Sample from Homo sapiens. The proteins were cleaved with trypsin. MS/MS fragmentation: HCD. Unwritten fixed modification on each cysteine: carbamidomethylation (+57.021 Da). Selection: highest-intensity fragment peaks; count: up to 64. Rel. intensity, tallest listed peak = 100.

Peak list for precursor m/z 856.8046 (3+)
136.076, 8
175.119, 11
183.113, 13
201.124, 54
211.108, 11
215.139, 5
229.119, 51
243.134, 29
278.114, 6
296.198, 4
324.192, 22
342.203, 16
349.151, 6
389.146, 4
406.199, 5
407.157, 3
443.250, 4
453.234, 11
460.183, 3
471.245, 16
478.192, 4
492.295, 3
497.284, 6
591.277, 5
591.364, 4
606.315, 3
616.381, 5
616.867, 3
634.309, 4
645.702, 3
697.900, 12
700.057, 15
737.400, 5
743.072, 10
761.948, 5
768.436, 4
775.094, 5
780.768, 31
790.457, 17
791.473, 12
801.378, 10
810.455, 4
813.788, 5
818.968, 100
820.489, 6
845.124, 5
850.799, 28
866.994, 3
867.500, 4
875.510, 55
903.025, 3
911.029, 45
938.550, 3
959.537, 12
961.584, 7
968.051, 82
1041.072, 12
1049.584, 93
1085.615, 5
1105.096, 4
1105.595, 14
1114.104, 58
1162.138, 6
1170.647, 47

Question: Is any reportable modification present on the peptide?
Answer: No modification to report.

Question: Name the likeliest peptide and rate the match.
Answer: EVLEYNAIGGKYNRGLTVVVAFR
P(correct): 0.99

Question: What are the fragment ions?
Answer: 818.97 y15^2, 1049.58 y19^2, 968.05 y18^2, 1114.10 y20^2, 875.51 y16^2, 201.12 a2, 229.12 b2, 1170.65 y21^2, 911.03 y17^2, 780.77 y21^3, 243.13 internal LE, 850.80 precursor-18^3, 324.19 b3-18, 790.46 y14^2, 342.20 b3, 471.25 b4, 1105.60 y20-17^2, 791.47 y7, 1041.07 y19-17^2, 959.54 y18-17^2, 697.90 y12^2, 453.23 b4-18, 175.12 y1, 211.11 b2-18, 801.38 b7-18, 743.07 y20^3, 136.08 immonium Y, 961.58 y9, 1162.14 y21-17^2, 349.15 internal YNA, 278.11 internal YN, 215.14 internal LT, 406.20 internal LEY, 761.95 y13^2, 813.79 y22^3, 1105.10 y20-18^2, 591.36 y5, 478.19 internal EYNA, 810.46 y15-17^2, 867.50 y16-17^2 M+1, 443.25 a4, 634.31 b5, 389.15 internal EYN-18, 866.99 y16-17^2, 492.30 y4, 407.16 internal EYN, 606.32 a5